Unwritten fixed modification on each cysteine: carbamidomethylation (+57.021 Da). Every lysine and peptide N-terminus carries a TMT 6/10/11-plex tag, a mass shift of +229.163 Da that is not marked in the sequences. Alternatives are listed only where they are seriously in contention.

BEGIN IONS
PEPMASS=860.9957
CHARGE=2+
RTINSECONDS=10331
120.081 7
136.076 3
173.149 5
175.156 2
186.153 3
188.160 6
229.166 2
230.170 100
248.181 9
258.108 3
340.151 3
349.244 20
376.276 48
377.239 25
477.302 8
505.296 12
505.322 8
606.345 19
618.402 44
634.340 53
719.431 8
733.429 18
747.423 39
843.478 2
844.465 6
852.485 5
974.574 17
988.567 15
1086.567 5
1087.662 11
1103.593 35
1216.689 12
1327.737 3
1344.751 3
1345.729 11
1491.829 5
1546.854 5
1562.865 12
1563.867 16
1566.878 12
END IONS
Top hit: FQELLQDLEK
Confidence in the match: very strong, 99%
Molecular formula: C73[13C]8H131N15[15N]2O23; Monoisotopic mass: 1719.9813 Da; Precursor error: -2.6 ppm; Share of listed intensity explained: 85%; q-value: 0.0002; Order not fixed by the main ion series: L5-Q6
Annotation:
230.170  tag ion
634.340  b3+
376.276  y1+
618.402  y3+
747.423  b4+
1103.593  b7+
377.239  b1+
349.244  a1+
606.345  a3+
733.429  y4+
974.574  y6+
988.567  b6+
505.296  b2+
1087.662  y7+
1345.729  b9+
477.302  a2+
505.322  y2+
719.431  a4+
120.081  imm. F
844.465  y5-NH3+
852.485  parent-NH3++
1086.567  b7-NH3+
258.108  int(QE)
1327.737  y9-NH3+
1344.751  y9+
843.478  b5-NH3+

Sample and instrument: The sample is from Homo sapiens. Sample details: material: lung tissue; clinical group: never-smoker lung adenocarcinoma without EGFR or ALK alteration; extract: tryptic peptides, high-pH reversed-phase fraction, global proteome; fraction: 3. The protease here was trypsin. Measured on Q Exactive (HCD).